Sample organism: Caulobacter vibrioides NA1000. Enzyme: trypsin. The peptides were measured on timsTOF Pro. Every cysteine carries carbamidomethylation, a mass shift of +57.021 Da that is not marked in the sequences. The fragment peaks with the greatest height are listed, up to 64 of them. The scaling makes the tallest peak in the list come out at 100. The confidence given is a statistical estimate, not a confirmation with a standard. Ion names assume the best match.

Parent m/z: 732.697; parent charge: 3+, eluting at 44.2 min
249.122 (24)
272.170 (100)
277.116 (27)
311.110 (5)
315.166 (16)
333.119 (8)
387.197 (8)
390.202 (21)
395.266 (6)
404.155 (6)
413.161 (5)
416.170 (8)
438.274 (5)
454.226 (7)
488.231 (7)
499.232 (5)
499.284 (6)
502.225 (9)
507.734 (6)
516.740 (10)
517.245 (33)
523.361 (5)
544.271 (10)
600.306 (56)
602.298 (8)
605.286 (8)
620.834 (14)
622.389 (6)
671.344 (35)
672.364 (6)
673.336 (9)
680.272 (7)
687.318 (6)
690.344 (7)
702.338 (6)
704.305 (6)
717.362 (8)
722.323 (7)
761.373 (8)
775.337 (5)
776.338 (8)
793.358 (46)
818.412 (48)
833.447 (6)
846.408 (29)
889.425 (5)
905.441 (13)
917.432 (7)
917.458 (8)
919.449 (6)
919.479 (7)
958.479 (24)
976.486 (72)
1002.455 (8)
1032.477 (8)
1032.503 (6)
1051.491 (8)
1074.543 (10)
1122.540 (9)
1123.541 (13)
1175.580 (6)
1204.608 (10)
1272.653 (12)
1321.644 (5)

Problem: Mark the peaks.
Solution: 249.12 (a2), 272.17 (y2), 277.12 (b2), 315.17 (internal-SGAV), 333.12 (internal-ATC), 387.20 (y3), 390.20 (b3), 404.16 (internal-ATCA), 544.27 (b5-H2O), 600.31 (y5), 602.30 (y12(2+)), 671.34 (y6), 704.31 (b6-H2O), 722.32 (b6), 775.34 (b7-H2O), 793.36 (b7), 818.41 (y7), 919.45 (y8), 958.48 (y9-H2O), 976.49 (y9), 1032.48 (b10-H2O), 1272.65 (y13-H2O)

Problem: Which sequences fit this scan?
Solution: FEIATCAISGAVGTFANVDPR
Posterior probability: 99%

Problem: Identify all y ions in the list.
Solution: y2, y3, y5, y6, y7, y8, y9 and y12.

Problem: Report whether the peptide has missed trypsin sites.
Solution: Missed sites: 0.

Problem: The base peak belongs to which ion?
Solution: You are looking at y2 at m/z 272.170, which corresponds to the last 2 residues (PR), charge 1+.